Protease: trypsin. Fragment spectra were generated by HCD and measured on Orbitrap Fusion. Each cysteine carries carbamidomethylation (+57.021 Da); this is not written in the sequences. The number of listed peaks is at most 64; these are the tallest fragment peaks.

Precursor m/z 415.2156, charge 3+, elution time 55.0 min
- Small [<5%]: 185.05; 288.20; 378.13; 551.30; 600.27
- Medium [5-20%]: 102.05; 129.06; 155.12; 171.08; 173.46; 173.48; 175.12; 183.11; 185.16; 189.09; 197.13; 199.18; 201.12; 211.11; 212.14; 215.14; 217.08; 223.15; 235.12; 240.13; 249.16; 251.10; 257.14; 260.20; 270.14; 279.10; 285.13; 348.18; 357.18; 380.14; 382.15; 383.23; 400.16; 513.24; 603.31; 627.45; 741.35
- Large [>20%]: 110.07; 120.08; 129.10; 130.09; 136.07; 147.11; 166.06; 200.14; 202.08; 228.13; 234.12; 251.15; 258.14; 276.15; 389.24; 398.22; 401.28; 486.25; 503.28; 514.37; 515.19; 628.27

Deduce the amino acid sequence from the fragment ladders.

A neutral mass of 1242.625 Da follows from the precursor at m/z 415.2156 with charge 3+.

y series, read from the C-terminus, starting from water plus a proton (19.018):
y1 147.11: +128.09 = K
y2 276.15: +129.04 = E
y3 389.24: +113.09 = L/I
y4 503.28: +114.04 = N
The gap from the last y ion to the whole peptide (MH+) is 740.35, which corresponds to a stretch that the mass alone does not identify

We read the b series from the N-terminus, starting from a proton (1.007):
b2 251.15: +250.14 = a gap that could be H + L/I
b3 398.22: +147.07 = F
b4 513.24: +115.02 = D
b5 628.27: +115.03 = D
b6 741.35: +113.08 = L/I

Result: <250.14>FDDLNLEK, incomplete where a mass is shown. Leu and Ile weigh the same, so both are written L.

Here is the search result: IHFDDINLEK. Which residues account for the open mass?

IH accounts for the 250.14 gap (calc. 250.143).
Total: 1242.624 Da calculated, 1242.625 Da from the precursor.

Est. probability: 99%
Fragment ions: 147.11 = y1, 276.15 = y2, 389.24 = y3, 503.28 = y4, 251.15 = b2, 398.22 = b3, 513.24 = b4, 628.27 = b5, 741.35 = b6, 129.10 = y1-H2O, 130.09 = y1-NH3, 258.14 = y2-H2O, 486.25 = y4-NH3, 223.15 = a2, 600.27 = a5, 200.14 = int(IN-CO), 228.13 = int(IN), 257.14 = int(HF-CO), 285.13 = int(HF), 357.18 = int(NLE), 378.13 = int(FDD), 400.16 = int(HFD), 515.19 = int(HFDD), 102.05 = imm. E, 110.07 = imm. H, 120.08 = imm. F